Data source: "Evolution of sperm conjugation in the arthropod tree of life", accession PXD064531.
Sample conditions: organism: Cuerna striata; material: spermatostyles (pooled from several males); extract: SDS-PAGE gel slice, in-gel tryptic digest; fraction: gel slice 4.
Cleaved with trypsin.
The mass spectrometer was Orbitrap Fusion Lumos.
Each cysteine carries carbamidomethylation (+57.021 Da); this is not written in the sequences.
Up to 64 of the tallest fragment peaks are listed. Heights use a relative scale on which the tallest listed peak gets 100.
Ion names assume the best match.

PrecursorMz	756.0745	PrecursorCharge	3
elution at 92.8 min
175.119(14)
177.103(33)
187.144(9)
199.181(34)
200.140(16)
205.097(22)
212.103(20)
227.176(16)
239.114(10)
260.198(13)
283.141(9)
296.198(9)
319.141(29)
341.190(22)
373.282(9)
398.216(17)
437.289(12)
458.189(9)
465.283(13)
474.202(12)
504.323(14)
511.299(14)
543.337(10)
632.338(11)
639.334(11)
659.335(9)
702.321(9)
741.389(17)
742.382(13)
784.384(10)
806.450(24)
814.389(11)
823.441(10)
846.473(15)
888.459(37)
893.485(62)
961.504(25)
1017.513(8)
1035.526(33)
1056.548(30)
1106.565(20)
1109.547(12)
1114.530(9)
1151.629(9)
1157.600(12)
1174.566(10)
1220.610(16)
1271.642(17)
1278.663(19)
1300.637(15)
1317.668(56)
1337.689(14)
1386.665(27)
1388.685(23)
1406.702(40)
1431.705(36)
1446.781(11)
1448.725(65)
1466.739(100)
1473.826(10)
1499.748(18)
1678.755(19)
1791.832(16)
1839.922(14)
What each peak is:
  175.119 y1 +R
  806.450 y7
  893.485 y8 +S
  1056.548 y9 +Y
  1157.600 y10 +T
  1271.642 y11 +N
  1386.665 y12 +D
  1499.748 y13 +L
  1839.922 y16 +PDK
  227.176 b2 +LL
  296.198 b3-H2O
  199.181 a2
ID: LLSLPDKLDNTYSGYNALIR
Chance of being right: 0.99
PTMs: none
Formula: C102H164N26O32
Mass error: +0.5 ppm
Cleavages seen: 10 of 19
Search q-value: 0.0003
Precursor neutral mass: 2265.202 Da
Residues the ladder does not order: S3-L4, P5-K7, G14-I19
Another precursor seems to contribute: GFNITATENPNAFFTELGHGK (3+), giving b2 205.097, b3 319.141, y4 398.216, y5 511.299, y7 741.389, y8 888.459, y9 1035.526, y10 1106.565, y11 1220.610, y12 1317.668, y13 1431.705